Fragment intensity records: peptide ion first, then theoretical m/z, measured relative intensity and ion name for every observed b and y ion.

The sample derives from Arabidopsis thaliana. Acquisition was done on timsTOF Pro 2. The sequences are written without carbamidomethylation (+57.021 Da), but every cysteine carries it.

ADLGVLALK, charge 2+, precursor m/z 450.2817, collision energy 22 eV
> [828.519 75] [y(8)]
> [713.492 40] [y(7)]
> [600.408 100] [y(6)]
> [543.386 49] [y(5)]
> [444.318 90] [y(4)]
> [260.197 42] [y(2)]

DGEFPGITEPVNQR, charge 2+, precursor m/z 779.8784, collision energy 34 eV
> [1110.590 87] [y(10)]
> [1013.537 61] [y(9)]
> [843.432 94] [y(7)]
> [716.325 65] [b(7)]
> [613.342 100] [y(5)]
> [302.098 96] [b(3)]

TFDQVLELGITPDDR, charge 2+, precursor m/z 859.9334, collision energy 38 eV
> [1355.717 50] [y(12)]
> [1217.641 33] [b(11)]
> [1128.589 58] [y(10)]
> [1116.594 33] [b(10)]
> [1015.505 60] [y(9)]
> [1003.509 63] [b(9)]
> [946.488 45] [b(8)]
> [886.463 32] [y(8)]
> [833.404 100] [b(7)]
> [773.379 80] [y(7)]
> [716.357 31] [y(6)]
> [704.361 51] [b(6)]
> [603.273 75] [y(5)]
> [591.277 61] [b(5)]
> [502.226 55] [y(4)]
> [492.209 50] [b(4)]
> [364.150 75] [b(3)]

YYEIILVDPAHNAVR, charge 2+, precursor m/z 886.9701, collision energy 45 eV
> [1446.806 56] [y(13)]
> [1204.680 25] [y(11)]
> [1091.596 50] [y(10)]
> [978.512 57] [y(9)]
> [879.443 66] [y(8)]
> [764.416 79] [y(7)]
> [682.345 100] [b(5)]
> [569.261 44] [b(4)]
> [456.177 81] [b(3)]
> [327.134 45] [b(2)]

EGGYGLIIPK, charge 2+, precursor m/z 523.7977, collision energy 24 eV
> [860.524 39] [y(8)]
> [690.346 59] [b(7)]
> [640.439 94] [y(6)]
> [583.418 100] [y(5)]
> [577.262 25] [b(6)]
> [357.250 71] [y(3)]
> [244.166 47] [y(2)]

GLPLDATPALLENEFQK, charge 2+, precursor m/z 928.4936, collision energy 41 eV
> [1475.738 32] [y(13)]
> [1289.674 36] [y(11)]
> [1188.626 67] [y(10)]
> [1091.573 35] [y(9)]
> [1020.536 43] [y(8)]
> [949.535 25] [b(10)]
> [836.451 49] [b(9)]
> [794.368 50] [y(6)]
> [668.361 36] [b(7)]
> [665.325 22] [y(5)]
> [567.314 53] [b(6)]
> [381.250 100] [b(4)]

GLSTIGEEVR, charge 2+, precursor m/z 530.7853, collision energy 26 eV
> [890.458 44] [y(8)]
> [803.426 74] [y(7)]
> [702.378 63] [y(6)]
> [589.294 100] [y(5)]
> [403.230 58] [y(3)]
> [359.193 51] [b(4)]

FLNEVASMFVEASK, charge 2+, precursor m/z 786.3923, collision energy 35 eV
> [1338.640 45] [b(12)]
> [1311.625 7] [y(12)]
> [1197.582 39] [y(11)]
> [1068.539 47] [y(10)]
> [969.471 78] [y(9)]
> [898.434 100] [y(8)]
> [811.402 48] [y(7)]
> [680.361 60] [y(6)]
> [674.351 61] [b(6)]
> [603.314 38] [b(5)]
> [504.245 81] [b(4)]
> [434.225 84] [y(4)]
> [375.203 27] [b(3)]

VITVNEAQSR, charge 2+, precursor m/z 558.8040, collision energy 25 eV
> [1017.532 51] [y(9)]
> [904.448 76] [y(8)]
> [803.401 40] [y(7)]
> [704.332 100] [y(6)]
> [656.361 47] [b(6)]
> [590.289 77] [y(5)]
> [461.247 69] [y(4)]
> [413.276 51] [b(4)]
> [390.210 90] [y(3)]
> [314.207 90] [b(3)]
> [262.151 73] [y(2)]

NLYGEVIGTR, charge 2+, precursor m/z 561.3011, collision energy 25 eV
> [894.468 100] [y(8)]
> [731.405 58] [y(7)]
> [674.383 42] [y(6)]
> [577.262 45] [b(5)]
> [545.341 71] [y(5)]
> [446.272 68] [y(4)]
> [391.198 61] [b(3)]
> [333.188 53] [y(3)]

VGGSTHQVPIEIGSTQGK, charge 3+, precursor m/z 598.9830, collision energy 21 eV
> [1105.564 17] [b(11)]
> [1029.557 54] [y(10)]
> [976.521 39] [b(10)]
> [848.437 100] [y(17)(2+)]
> [819.926 5] [y(16)(2+)]
> [819.421 85] [y(8)]
> [766.384 32] [b(8)]
> [690.378 45] [y(7)]
> [667.316 61] [b(7)]
> [638.338 52] [b(13)(2+)]
> [609.828 48] [b(12)(2+)]
> [577.294 57] [y(6)]
> [553.285 37] [b(11)(2+)]
> [520.273 52] [y(5)]
> [515.282 46] [y(10)(2+)]
> [488.764 50] [b(10)(2+)]
> [433.241 24] [y(4)]
> [432.222 52] [b(9)(2+)]